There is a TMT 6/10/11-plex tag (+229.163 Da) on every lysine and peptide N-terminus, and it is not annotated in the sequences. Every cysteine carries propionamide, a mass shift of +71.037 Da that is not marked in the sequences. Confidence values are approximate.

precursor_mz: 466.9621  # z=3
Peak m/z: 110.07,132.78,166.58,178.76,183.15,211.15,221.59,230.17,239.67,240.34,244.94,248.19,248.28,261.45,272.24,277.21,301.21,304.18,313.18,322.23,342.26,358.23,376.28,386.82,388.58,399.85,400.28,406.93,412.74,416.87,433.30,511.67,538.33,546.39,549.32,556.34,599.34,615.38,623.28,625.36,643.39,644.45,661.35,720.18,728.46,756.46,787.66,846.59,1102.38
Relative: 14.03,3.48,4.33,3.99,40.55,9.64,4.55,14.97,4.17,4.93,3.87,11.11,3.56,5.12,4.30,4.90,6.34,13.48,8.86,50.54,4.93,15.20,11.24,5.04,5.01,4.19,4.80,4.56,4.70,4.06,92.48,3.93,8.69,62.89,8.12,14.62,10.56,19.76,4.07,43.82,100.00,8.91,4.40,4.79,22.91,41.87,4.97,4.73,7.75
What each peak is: 183.15 int(LP-CO), 211.15 int(LP), 230.17 cleaved tag, 301.21 b1, 322.23 y4^2+, 358.23 b2, 376.28 y1, 433.30 y2, 538.33 b4-H2O, 546.39 y3, 556.34 b4, 625.36 b5-H2O, 728.46 a6, 756.46 b6
Match: AGPTSLPLGK
Posterior probability: 99%
Mods: only the fixed ones
Formula: C58[13C]8H113N13[15N]2O17
Error: -0.2 ppm
Explained intensity: 58%
Protein match: Breast carcinoma-amplified sequence 1 homolog (Bcas1, Q80YN3)
Species: Mus musculus

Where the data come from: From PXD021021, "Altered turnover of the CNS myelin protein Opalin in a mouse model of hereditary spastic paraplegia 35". Material from Mus musculus was analysed. Sample conditions: material: brain myelin; mixed conditions: wild type and FA2H knockout at 6, 13 and 17 months. Digestion enzyme: trypsin. The measurements were made on LTQ Orbitrap Velos. Multiply charged fragments may be listed at their singly charged m/z, since the data were charge-deconvoluted.